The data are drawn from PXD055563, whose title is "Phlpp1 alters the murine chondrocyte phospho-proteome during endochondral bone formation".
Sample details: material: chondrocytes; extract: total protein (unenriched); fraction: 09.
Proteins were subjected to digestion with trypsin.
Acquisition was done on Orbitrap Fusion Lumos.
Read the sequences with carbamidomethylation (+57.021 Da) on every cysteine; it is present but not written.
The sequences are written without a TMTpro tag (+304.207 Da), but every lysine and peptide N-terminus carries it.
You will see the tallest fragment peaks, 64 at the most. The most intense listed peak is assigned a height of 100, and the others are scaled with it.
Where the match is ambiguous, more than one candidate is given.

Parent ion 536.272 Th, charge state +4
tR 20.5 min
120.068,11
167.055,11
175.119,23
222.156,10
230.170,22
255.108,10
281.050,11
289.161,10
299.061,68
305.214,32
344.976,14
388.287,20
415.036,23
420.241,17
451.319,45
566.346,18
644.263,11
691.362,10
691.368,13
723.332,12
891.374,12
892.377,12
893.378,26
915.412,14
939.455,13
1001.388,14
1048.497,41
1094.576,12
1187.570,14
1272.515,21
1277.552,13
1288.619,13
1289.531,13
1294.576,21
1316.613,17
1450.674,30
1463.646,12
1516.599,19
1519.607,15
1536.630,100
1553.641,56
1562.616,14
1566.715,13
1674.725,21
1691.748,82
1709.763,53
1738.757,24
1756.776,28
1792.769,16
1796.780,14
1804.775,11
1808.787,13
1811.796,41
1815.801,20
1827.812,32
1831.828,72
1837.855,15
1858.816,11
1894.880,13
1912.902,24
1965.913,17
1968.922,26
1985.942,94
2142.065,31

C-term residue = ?
Lysine, i.e. K.

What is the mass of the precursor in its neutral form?
2141.059 Da, where the mass equals 4 times (m/z − 1.00728).

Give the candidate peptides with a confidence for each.
DRDNQDREENDK 99%

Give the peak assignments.
451.319 [y1 +K], 566.346 [y2 +D], 1094.576 [y6], 420.241 [b1 +D], 691.368 [b3 +RD], 1048.497 [b6 +NQD], 1691.748 [b11], 1187.570 [b7-NH3], 1316.613 [b8-NH3], 723.332 [b9-NH3++], 1674.725 [b11-NH3], 2142.065 [precursor], 305.214 [intact tag]

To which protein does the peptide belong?
Eukaryotic translation initiation factor 3 subunit A (Eif3a, P23116), residues 1171 to 1182.